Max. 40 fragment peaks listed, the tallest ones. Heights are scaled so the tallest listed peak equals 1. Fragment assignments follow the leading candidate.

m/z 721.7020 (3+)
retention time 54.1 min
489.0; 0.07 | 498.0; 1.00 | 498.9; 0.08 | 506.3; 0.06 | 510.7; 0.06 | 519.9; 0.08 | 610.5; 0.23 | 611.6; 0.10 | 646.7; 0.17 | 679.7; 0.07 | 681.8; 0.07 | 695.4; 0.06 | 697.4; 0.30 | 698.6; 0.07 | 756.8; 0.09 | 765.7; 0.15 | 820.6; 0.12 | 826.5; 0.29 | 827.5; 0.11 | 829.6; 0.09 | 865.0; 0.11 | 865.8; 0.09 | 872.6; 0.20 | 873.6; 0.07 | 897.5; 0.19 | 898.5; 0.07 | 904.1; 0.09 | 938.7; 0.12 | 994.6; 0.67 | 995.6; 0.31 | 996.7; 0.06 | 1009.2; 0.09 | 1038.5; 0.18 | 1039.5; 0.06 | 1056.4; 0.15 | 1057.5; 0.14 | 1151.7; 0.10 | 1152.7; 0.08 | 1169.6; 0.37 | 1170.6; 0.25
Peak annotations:
  610.5 y5
  826.5 y7 +ES
  897.5 y8 +A
  994.6 y9 +P
  498.0 y9²⁺
  646.7 y12²⁺ +PSL
  765.7 y14²⁺ +HT
  510.7 y14³⁺
  829.6 y15²⁺ +Q
  865.0 y16²⁺ +A
  938.7 y17²⁺ +F
  506.3 b4
  1056.4 b9
  1169.6 b10 +L
  904.1 b16²⁺
  1009.2 b18²⁺ +PL
  820.6 y15-H2O²⁺
  1038.5 b9-H2O
  519.9 b9-H2O²⁺
  697.4 y6 or y13²⁺
  611.6 y5+i
  827.5 y7+i
  898.5 y8+i
  995.6 y9+i
  1039.5 b9-H2O+i
  1170.6 b10+i
Candidates:
1. [Formyl]-VC[Carbamidomethyl]FAQHTPSLPAESPRPLK (90%)
Modifications: formylation on the N-terminus and carbamidomethylation on C2
Elemental formula: C96H151N27O28S
Monoisotopic mass: 2162.0943 Da
Backbone bonds with an ion: 12 of 18
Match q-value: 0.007
Protein: H(+)/Cl(-) exchange transporter 3 (Clcn3, P51791)
Taxon: Mus musculus
Order not shown by the fragments: V1-C2, H6-T7, P8-S9, E13-S14, P15-R16, P17-L18

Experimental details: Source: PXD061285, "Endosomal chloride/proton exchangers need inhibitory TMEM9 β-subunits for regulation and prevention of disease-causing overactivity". Biological source: Mus musculus. The digesting enzyme was trypsin. Mass spectrometer LTQ Orbitrap Elite, fragmentation CID. Fragment tolerance: 0.5 m/z.